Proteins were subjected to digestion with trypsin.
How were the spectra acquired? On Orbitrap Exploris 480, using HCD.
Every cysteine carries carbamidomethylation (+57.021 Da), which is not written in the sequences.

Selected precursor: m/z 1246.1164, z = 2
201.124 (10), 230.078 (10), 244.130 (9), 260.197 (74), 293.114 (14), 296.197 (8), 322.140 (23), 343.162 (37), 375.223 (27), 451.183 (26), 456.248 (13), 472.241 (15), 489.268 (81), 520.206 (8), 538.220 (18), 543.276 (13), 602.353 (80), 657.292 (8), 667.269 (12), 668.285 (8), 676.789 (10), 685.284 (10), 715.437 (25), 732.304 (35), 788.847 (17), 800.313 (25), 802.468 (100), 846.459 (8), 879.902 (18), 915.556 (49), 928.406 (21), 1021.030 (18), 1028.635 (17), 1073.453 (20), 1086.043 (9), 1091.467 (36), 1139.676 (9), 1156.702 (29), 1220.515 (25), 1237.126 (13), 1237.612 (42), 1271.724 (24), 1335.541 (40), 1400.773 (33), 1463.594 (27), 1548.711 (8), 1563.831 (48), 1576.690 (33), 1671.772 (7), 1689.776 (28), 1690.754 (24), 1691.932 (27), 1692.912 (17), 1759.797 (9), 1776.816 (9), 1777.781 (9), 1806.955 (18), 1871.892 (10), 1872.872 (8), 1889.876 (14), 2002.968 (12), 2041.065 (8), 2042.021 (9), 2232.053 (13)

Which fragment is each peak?
m/z 260.197: y2 +LK
m/z 375.223: y3 +D
m/z 489.268: y4 +N
m/z 602.353: y5 +I
m/z 715.437: y6 +I
m/z 802.468: y7 +S
m/z 915.556: y8 +I
m/z 1028.635: y9 +I
m/z 1156.702: y10 +Q
m/z 1271.724: y11 +D
m/z 1400.773: y12 +E
m/z 1563.831: y13 +Y
m/z 1691.932: y14 +K
m/z 846.459: y14^2+
m/z 1806.955: y15 +D
m/z 2041.065: y17 +SF
m/z 1021.030: y17^2+
m/z 322.140: b3 +TGY
m/z 451.183: b4 +E
m/z 538.220: b5 +S
m/z 685.284: b6 +F
m/z 800.313: b7 +D
m/z 928.406: b8 +K
m/z 1091.467: b9 +Y
m/z 1220.515: b10 +E
m/z 1335.541: b11 +D
m/z 1463.594: b12 +Q
m/z 732.304: b12^2+
m/z 1576.690: b13 +I
m/z 788.847: b13^2+
m/z 1689.776: b14 +I
m/z 1776.816: b15 +S
m/z 1889.876: b16 +I
m/z 2002.968: b17 +I
m/z 2232.053: b19 +ND
m/z 472.241: y4-NH3
m/z 1139.676: y10-NH3
m/z 520.206: b5-H2O
m/z 667.269: b6-H2O
m/z 1073.453: b9-H2O
m/z 1671.772: b14-H2O
m/z 879.902: b15-H2O^2+
m/z 1871.892: b16-H2O
m/z 1872.872: b16-NH3
m/z 657.292: a6
m/z 1237.126: prec-H2O^2+
m/z 1237.612: prec-NH3^2+
m/z 201.124: internal IS
m/z 230.078: internal ND
m/z 244.130: internal DK
m/z 293.114: internal YE
m/z 343.162: internal IND
m/z 456.248: internal IIND

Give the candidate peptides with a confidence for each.
TGYESFDKYEDQIISIINDLK 99%

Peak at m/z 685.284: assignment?
What appears at m/z 685.284 is b6, namely the first 6 residues (TGYESF), charge 1+.

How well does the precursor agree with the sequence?
By calculation the m/z is 1246.1156, which means an error of +0.7 ppm.

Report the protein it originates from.
Apolipophorins (A0A8R2AHC4), residues 3105 to 3125; it is shared, with other genes numbering 2.